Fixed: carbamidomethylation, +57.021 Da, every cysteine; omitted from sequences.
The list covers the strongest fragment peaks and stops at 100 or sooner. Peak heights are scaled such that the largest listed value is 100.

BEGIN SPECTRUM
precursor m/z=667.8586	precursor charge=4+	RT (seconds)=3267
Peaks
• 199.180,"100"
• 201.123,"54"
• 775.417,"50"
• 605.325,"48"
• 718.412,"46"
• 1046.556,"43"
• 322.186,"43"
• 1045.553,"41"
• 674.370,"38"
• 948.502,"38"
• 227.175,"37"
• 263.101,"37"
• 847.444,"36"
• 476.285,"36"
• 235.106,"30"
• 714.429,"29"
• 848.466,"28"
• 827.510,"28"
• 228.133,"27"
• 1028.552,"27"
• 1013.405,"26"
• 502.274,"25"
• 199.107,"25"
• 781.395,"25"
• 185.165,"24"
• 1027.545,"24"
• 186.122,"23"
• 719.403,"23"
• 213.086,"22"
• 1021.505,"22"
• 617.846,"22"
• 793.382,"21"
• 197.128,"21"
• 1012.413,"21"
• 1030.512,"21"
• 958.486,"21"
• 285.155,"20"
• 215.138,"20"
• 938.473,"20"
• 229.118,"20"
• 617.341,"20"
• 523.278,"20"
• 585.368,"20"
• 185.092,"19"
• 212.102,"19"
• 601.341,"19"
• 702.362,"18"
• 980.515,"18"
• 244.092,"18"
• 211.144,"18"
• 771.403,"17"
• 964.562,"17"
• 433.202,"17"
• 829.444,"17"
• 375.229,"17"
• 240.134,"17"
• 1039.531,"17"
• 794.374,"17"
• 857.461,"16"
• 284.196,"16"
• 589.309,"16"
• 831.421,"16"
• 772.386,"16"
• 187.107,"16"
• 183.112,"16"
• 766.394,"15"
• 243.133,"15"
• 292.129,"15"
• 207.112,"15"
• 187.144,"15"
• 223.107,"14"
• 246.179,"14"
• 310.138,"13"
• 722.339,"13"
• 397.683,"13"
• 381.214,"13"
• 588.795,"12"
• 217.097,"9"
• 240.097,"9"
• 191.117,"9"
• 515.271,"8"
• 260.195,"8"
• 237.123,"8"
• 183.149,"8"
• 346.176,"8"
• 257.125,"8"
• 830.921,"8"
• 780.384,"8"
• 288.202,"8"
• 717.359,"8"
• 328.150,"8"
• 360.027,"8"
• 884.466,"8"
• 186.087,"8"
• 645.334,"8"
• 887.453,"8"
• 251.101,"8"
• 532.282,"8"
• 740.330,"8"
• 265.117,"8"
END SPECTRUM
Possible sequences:
1. LLGLNVAGTHAHAFVQTYTGLEEVK (confidence 90%)
PTMs: none; Formula: C121H190N32O36; Theoretical neutral mass: 2667.4021 Da; Bond coverage: 9 of 24; Precursor neutral mass: 2667.405 Da
Fragment ions: 199.18: a2; 227.18: b2; 246.18: y2; 284.20: b3; 375.23: y3; 617.34: y5; 674.37: y6; 775.42: y7; 857.46: b17-NH3^2; 938.47: y8; 1021.51: y9-H2O; 1039.53: y9

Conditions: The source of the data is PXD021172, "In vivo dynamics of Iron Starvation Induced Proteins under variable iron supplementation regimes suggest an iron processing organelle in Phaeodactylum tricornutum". This sample is of Phaeodactylum tricornutum origin. Sample details: material: cells. Digest: trypsin. Mass spectrometer used: Q Exactive Plus.